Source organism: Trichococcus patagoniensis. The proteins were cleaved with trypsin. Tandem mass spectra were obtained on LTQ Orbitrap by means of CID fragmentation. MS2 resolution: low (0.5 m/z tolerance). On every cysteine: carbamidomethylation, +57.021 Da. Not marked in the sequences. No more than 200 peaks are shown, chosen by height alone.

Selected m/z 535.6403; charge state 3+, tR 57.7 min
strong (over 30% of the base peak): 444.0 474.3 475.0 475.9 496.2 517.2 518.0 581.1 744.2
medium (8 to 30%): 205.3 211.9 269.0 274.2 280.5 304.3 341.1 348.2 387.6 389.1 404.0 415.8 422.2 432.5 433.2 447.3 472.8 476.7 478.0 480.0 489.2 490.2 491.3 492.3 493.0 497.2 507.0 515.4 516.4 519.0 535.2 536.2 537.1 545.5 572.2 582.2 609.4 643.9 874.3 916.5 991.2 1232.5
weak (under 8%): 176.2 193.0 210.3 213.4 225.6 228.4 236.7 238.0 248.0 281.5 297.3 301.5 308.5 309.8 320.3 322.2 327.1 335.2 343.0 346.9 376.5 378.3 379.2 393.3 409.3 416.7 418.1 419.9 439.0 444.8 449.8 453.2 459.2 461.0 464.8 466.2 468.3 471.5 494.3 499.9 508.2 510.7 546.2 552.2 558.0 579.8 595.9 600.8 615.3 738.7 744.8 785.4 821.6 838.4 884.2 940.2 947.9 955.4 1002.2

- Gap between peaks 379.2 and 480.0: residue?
  Gap of 100.8 observed, consistent with residue mass 101.0 for threonine (T).

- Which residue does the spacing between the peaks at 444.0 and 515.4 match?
  Observed difference: 71.4. Matching residue: alanine (A). Residue mass: 71.0.

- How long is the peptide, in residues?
  The peptide is 16 residues long.

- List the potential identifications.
  * SSFGTDLLAVVAGLRV 99%

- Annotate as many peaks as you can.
  274.2 [y2]; 444.0 [y4]; 515.4 [y5]; 322.2 [b3]; 379.2 [b4]; 480.0 [b5]; 496.2 [b10^2+]; 581.1 [b12^2+]; 744.2 [b15^2+]

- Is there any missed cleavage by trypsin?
  The missed-cleavage count is 1, with no cut after R15.

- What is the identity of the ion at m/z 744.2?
  m/z 744.2 is labelled b15^2+, which refers to the first 15 residues (SSFGTDLLAVVAGLR), charge 2+.